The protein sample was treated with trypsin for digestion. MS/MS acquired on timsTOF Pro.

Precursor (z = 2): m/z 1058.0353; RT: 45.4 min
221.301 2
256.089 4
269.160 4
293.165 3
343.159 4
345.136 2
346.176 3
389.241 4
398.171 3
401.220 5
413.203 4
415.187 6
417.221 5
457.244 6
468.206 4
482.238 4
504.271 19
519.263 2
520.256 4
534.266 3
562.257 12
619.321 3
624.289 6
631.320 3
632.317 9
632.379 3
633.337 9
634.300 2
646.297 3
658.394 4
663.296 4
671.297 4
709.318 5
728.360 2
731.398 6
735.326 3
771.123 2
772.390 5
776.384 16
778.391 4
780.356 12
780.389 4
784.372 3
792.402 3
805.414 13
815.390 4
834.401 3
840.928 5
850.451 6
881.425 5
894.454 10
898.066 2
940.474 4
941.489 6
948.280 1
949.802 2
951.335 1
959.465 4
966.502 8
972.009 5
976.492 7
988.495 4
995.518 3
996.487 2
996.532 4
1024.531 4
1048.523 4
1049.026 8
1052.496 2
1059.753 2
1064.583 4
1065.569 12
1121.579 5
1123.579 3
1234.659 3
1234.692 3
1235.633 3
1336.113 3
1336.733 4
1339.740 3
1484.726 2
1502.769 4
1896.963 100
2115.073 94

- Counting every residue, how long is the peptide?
  It has 19 residues.

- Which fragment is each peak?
  389.241 (y3 +EIK); 504.271 (y4 +D); 632.317 (y5 +Q); 731.398 (y6 +V); 894.454 (y7 +Y); 1064.583 (y9 +GL); 1121.579 (y10 +G); 1234.659 (y11 +L); 1896.963 (y17); 417.221 (b4); 780.356 (b7 +TDF); 840.928 (y15-H2O^2+); 940.474 (y17-NH3^2+); 976.492 (b9-H2O); 1049.026 (precursor-H2O^2+); 2115.073 (precursor); 343.159 (int VQD); 346.176 (int FPT); 663.296 (int PTTDFT)

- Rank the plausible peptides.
  AFPTTDFTLGGLYVQDEIK
Estimated probability: 0.99

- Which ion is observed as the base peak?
  m/z 1896.963 is identified as y17, representing the last 17 residues (PTTDFTLGGLYVQDEIK), charge 1+.

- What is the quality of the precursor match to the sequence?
  Calculation gives m/z 1058.0359, hence an error of -0.5 ppm.